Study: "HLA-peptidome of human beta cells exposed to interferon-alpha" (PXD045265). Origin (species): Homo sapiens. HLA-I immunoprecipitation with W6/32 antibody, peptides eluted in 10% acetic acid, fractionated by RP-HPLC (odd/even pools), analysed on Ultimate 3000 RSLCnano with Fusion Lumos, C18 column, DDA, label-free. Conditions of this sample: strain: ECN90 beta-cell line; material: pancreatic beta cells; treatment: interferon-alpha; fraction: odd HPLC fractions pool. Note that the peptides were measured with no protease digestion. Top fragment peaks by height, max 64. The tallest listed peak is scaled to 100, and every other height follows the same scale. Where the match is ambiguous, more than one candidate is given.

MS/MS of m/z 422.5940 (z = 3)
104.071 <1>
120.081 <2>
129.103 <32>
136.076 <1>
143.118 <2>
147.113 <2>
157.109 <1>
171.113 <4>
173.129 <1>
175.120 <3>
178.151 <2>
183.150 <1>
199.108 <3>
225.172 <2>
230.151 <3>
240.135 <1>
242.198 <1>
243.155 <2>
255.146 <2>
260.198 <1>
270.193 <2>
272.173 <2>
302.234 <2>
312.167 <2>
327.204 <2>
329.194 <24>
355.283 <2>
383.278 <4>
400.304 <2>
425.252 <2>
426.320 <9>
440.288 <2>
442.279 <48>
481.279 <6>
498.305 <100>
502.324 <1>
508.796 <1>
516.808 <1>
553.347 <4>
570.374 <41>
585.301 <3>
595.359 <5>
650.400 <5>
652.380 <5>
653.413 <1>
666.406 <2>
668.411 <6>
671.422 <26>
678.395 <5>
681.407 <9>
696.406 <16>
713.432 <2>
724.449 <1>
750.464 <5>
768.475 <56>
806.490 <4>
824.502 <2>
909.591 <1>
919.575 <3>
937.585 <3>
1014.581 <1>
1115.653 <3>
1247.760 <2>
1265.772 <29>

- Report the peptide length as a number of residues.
  It contains 11 residues.

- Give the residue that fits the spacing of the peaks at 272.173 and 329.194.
  Here the gap is 57.021, a match for glycine (G) with its residue mass of 57.021.

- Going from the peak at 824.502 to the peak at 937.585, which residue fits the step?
  The difference is 113.083, which corresponds to leucine or isoleucine (L/I), residue mass 113.084.

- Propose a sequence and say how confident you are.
    RILDPTKLGPR 0.99

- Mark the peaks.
  y1 = 175.120, y2 = 272.173, y3 = 329.194, y4 = 442.279, y5 = 570.374, y6 = 671.422, y7 = 768.475, b2 = 270.193, b3 = 383.278, b4 = 498.305, b5 = 595.359, b6 = 696.406, b7 = 824.502, b8 = 937.585, y1-H2O = 157.109, y2-NH3 = 255.146, y3-NH3 = 312.167, y4-NH3 = 425.252, y5-NH3 = 553.347, y6-H2O = 653.413, y7-H2O = 750.464, b4-NH3 = 481.279, b6-H2O = 678.395, b7-H2O = 806.490, b8-H2O = 919.575, a2 = 242.198, a3 = 355.283, a6 = 668.411, a8 = 909.591, precursor = 1265.772, int(LG-CO) = 143.118, int(LG) = 171.113, int(PT) = 199.108, int(TK) = 230.151, int(PTK) = 327.204, int(PTKL) = 440.288

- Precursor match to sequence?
  Error -1.1 ppm vs. calculated m/z 422.5945.